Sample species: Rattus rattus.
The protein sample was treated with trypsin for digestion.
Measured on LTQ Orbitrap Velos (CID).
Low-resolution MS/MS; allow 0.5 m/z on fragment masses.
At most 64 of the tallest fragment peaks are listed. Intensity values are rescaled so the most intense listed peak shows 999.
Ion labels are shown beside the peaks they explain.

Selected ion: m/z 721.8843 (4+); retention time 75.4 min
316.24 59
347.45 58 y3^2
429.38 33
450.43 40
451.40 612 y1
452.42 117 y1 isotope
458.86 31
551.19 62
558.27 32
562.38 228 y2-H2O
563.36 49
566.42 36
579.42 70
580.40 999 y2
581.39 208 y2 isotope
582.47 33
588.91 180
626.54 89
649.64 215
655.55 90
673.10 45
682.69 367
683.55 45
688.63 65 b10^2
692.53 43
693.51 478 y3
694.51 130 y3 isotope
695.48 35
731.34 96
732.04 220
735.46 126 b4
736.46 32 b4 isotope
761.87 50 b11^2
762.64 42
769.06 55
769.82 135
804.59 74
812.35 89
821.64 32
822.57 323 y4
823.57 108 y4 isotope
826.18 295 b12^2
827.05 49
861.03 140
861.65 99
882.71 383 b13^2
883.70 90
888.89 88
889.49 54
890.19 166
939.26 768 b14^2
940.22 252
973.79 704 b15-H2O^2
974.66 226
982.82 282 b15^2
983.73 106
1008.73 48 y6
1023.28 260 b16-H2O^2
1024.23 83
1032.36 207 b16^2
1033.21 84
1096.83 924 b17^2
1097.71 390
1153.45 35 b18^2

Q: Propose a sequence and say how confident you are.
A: {"(+304.21)-DSLDPSFTHAM(+15.99)QLLSVEIEK(+304.21)": "99%"}

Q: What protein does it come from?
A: KH domain-containing, RNA-binding, signal transduction-associated protein 1 (Khdrbs1, Q91V33, Rattus norvegicus), residues 112 to 131.

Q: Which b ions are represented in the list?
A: b4, b10, b11, b12, b13, b14, b15, b16, b17 and b18.

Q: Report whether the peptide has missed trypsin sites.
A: None.

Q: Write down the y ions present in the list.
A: y1, y2, y3, y4 and y6.